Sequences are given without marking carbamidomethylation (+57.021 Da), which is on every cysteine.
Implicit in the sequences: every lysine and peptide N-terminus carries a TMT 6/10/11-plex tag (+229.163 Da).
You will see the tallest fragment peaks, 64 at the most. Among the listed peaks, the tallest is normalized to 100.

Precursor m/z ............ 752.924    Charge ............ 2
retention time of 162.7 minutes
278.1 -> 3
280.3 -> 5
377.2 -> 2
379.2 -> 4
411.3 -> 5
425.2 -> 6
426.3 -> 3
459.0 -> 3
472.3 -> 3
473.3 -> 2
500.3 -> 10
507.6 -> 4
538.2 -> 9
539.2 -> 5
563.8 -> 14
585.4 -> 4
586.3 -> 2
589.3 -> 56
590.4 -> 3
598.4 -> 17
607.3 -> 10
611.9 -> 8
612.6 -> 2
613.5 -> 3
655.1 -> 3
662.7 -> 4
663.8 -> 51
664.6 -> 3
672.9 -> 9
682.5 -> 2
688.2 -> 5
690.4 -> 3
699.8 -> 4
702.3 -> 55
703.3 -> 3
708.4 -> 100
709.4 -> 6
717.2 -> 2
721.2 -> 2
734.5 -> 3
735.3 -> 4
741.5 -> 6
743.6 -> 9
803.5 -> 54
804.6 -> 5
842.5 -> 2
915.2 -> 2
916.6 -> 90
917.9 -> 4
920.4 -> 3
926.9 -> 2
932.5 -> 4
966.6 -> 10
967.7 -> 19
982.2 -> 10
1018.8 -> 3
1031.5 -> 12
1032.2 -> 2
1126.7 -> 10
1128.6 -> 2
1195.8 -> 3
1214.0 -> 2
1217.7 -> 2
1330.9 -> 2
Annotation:
m/z 916.6: b(7)
m/z 589.3: y(6)
m/z 702.3: y(7)
m/z 803.5: b(6)
m/z 1126.7: b(9)
m/z 743.6: parent-H2O++
m/z 804.6: b(6) 13C
m/z 379.2: y(4)
m/z 703.3: y(7) 13C
m/z 1195.8: b(10)-H2O
m/z 690.4: b(5)
m/z 590.4: y(6) 13C
m/z 1128.6: y(12)
m/z 377.2: b(1)
Best hit: FGANAILPISMAA (0.99)
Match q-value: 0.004 | Specificity: one end was not made by the enzyme

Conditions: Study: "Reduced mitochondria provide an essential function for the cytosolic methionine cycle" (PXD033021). Species sampled: Paratrimastix pyriformis. Conditions of this sample: material: cells; tmt channels: differential centrifugation subcellular fractions (LOPIT). Proteins were proteolysed with trypsin. Fragmentation by CID; spectra measured on Orbitrap Fusion. Fragment tolerance: 0.5 m/z.